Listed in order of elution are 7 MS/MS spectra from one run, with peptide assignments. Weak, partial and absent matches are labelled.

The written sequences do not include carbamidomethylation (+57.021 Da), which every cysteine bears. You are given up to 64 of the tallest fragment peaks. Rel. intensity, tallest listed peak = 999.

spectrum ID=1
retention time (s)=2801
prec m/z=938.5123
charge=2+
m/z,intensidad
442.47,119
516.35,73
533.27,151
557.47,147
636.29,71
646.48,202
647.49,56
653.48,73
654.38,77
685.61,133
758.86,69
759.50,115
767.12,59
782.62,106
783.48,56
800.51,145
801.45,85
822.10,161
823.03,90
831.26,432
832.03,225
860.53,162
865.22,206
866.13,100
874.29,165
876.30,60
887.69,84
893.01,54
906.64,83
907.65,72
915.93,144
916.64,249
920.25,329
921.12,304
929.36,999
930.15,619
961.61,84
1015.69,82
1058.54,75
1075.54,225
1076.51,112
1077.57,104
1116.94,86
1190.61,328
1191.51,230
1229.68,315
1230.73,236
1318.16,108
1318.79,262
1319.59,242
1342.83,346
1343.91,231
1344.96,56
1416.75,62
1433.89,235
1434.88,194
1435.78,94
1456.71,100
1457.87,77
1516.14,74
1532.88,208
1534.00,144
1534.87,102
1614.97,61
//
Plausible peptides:
* TIKVDKDNTTIINTGNK at M+1, probability 99%
Formula: C79H139N23O29 | Calculated monoisotopic mass: 1874.0109 Da | Bond coverage: 15 of 16 | Measured neutral mass: 1875.010 Da (M+1 peak)
Assigned peaks: b4 442.47, y5-NH3 516.35, y5 533.27, b5 557.47, y6 646.48, y6 13C 647.49, b6 685.61, y7 759.50, y14++ 767.12, b7-H2O 782.62, b7 800.51, b7 13C 801.45, y15-H2O++ 822.10, y15++ 831.26, y8 860.53, b16++ 865.22, y16++ 887.69, precursor-H2O++ 929.36, y9 961.61, b9 1015.69, y10-NH3 1058.54, y10 1075.54, y10 13C 1076.51, y11 1190.61, y11 13C 1191.51, b11 1229.68, b11 13C 1230.73, y12 1318.79, b12 1342.83, b12 13C 1343.91, y13-NH3 1416.75, y13 1433.89, y13 13C 1434.88, b13 1456.71, b13 13C 1457.87, y14 1532.88, y14 13C 1534.00, b15 1614.97

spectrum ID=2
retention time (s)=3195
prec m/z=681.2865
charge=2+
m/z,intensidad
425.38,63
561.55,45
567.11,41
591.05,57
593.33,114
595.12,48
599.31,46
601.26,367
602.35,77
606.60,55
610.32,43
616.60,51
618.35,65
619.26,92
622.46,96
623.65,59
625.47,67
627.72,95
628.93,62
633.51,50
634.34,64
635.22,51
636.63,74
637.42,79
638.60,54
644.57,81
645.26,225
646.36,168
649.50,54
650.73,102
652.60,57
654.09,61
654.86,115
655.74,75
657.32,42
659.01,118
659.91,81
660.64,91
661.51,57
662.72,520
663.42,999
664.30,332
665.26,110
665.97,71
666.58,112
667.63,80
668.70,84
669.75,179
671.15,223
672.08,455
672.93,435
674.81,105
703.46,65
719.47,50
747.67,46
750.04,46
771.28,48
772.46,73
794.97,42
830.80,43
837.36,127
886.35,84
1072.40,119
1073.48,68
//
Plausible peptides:
* CQ(deam)GENFSLYDK, probability 35%
* CQGEN(deam)FSLYDK, probability 5%
Measured neutral mass: 1360.558 Da
Assigned peaks for the leading candidate: y3 425.38, y10++ 601.26, precursor-H2O++ 672.08, y6 772.46, y7 886.35, y9 1072.40, y9 13C 1073.48

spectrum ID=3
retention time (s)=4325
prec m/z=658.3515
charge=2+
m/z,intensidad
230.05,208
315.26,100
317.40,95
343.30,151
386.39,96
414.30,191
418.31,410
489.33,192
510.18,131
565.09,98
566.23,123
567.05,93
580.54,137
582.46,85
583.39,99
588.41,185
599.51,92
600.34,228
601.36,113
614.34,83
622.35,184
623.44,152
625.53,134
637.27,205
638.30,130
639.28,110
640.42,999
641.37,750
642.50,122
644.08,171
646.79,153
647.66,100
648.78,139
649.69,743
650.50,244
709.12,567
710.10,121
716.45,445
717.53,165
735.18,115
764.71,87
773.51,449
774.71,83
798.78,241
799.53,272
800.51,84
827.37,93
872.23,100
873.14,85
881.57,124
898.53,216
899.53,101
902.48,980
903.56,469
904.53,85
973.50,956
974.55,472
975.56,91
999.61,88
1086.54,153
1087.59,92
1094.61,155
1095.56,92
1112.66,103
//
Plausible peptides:
* NN(deam)IAWQVATLGK, probability 85%
* N(deam)NIAWQVATLGK, probability 15%
Formula: C59H94N16O18 | Calculated monoisotopic mass: 1314.6932 Da | Bond coverage: 9 of 11 | Measured neutral mass: 1314.688 Da
Assigned peaks for the leading candidate: b2 230.05, a3 315.26, b3 343.30, b4 414.30, y4 418.31, y5 489.33, y6 588.41, b5 600.34, b5 13C 601.36, precursor-H2O++ 649.69, y7 716.45, y7 13C 717.53, b7 827.37, b8 898.53, b8 13C 899.53, y8 902.48, y8 13C 903.56, y9 973.50, y9 13C 974.55, b9 999.61, y10 1086.54, y10 13C 1087.59, b10-H2O 1094.61, b10 1112.66

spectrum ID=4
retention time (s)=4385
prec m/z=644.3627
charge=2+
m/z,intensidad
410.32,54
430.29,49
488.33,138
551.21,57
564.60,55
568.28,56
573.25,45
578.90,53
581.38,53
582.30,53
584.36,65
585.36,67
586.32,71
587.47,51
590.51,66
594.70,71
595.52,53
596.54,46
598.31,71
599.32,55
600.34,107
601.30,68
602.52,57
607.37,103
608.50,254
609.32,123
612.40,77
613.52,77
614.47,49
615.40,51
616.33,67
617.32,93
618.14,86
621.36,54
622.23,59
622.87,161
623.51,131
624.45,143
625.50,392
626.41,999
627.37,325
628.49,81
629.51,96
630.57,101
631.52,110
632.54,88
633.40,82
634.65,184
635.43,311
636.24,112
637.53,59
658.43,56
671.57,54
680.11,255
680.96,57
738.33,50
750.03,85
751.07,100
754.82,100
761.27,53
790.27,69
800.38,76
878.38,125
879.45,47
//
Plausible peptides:
* APQLGYGIPIMK, probability 50%
Measured neutral mass: 1286.711 Da
Assigned peaks: b4 410.32, y4 488.33, y5-NH3 584.36, b6-H2O 612.40, precursor-H2O++ 635.43, y6 658.43, b8 800.38, y8 878.38

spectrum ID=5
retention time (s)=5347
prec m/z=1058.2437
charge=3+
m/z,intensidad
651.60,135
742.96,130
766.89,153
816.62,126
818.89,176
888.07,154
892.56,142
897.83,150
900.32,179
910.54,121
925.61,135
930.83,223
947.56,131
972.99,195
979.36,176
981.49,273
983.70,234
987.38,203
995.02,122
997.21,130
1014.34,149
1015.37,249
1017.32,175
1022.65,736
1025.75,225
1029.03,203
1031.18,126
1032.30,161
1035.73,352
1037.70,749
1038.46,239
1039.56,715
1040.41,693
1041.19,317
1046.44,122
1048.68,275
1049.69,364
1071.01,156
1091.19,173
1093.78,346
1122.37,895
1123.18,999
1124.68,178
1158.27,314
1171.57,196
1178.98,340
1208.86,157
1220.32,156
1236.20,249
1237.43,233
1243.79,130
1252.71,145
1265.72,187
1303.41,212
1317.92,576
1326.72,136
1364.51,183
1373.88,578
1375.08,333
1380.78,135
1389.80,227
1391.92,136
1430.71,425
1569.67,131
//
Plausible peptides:
* AAAVIIYNIGLQ(deam)NVQAGVVSQPAKDFLESR, probability 55%
* AAAVIIYNIGLQN(deam)VQAGVVSQPAKDFLESR, probability 10%
* AAAVIIYNIGLQNVQ(deam)AGVVSQPAKDFLESR, probability 10%
* AAAVIIYN(deam)IGLQNVQAGVVSQPAKDFLESR, probability 10%
Measured neutral mass: 3171.709 Da
Assigned peaks for the leading candidate: y14++ 766.89, b8 816.62, y8-H2O 947.56, y18++ 972.99, y27+++ 987.38, y19++ 1037.70, y20++ 1093.78, y21++ 1122.37, y22++ 1178.98, y23++ 1236.20, b25-H2O++ 1252.71, y24++ 1317.92, b27++ 1391.92, y26++ 1430.71, b15 1569.67

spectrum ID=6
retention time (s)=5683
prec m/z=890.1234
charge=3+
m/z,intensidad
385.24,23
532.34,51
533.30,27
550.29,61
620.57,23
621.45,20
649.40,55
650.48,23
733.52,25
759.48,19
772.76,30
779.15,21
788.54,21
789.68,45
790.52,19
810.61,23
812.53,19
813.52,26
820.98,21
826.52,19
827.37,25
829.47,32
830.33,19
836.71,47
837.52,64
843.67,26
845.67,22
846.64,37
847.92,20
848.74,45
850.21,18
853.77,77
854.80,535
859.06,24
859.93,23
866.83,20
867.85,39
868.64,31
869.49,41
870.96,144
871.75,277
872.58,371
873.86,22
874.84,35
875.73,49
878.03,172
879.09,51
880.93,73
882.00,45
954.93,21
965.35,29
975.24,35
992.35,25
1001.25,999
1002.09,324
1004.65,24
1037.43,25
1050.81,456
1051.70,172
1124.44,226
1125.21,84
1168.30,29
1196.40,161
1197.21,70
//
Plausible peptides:
* EFGSFVPILVLTTESEQSKVDEGR at M+1, probability 85%
Formula: C118H187N29O41 | Calculated monoisotopic mass: 2666.3439 Da | Bond coverage: 5 of 23 | Measured neutral mass: 2667.348 Da (M+1 peak)
Assigned peaks: b5-H2O 550.29, y13++ 733.52, y18++ 1001.25, y19++ 1050.81, y20++ 1124.44, y22++ 1196.40

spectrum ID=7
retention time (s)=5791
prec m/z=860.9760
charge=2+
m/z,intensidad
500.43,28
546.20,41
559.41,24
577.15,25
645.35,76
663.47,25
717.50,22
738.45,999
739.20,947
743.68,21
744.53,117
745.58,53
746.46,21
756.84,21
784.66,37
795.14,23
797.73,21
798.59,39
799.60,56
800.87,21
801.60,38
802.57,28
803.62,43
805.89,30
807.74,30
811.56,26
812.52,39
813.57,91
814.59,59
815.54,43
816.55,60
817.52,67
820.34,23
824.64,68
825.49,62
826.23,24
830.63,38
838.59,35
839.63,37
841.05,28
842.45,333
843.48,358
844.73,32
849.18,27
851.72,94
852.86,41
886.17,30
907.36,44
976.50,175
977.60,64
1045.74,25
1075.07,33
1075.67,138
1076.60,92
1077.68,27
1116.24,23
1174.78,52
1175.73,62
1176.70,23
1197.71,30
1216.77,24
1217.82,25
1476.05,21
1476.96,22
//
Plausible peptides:
* MLPGFVVYPLVEDIK at M+1, probability 99%
Formula: C83H130N16O21S | Calculated monoisotopic mass: 1718.9317 Da | Bond coverage: 6 of 14 | Measured neutral mass: 1719.937 Da (M+1 peak)
Assigned peaks: b5 546.20, b6 645.35, y13++ 738.45, b7 744.53, b7 13C 745.58, y7 813.57, y7 13C 814.59, precursor-H2O++ 851.72, y8 976.50, y8 13C 977.60, y9 1075.67, y9 13C 1076.60, y10 1174.78, b11 1216.77

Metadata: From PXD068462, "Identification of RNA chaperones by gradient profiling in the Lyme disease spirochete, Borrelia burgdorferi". Sample from Borreliella burgdorferi. Gradient profiling of Borrelia burgdorferi lysate on a glycerol gradient to find RNA-binding proteins that co-sediment with small RNAs and nascent mRNAs. Proteins in each gradient fraction of one lysate were identified by label-free LC-MS/MS; candidate proteins were then tested for RNA chaperone activity in vitro. Cell lysate separated on 10-40% glycerol gradient into 20 fractions; filter-aided SDS/urea digestion with trypsin, C18 desalting; nanoAcquity BEH C18 nanoLC, LTQ Orbitrap Velos, top-10 data-dependent CID, label-free. Experimental condition: run type: fraction series; strain: B31-5A4; material: cell lysate; medium: BSK-II medium; extract: glycerol gradient 10-40% fraction; fraction: fraction 7. Digestion enzyme: trypsin. Acquired on LTQ Orbitrap Velos with CID. Fragment tolerance: 0.5 m/z.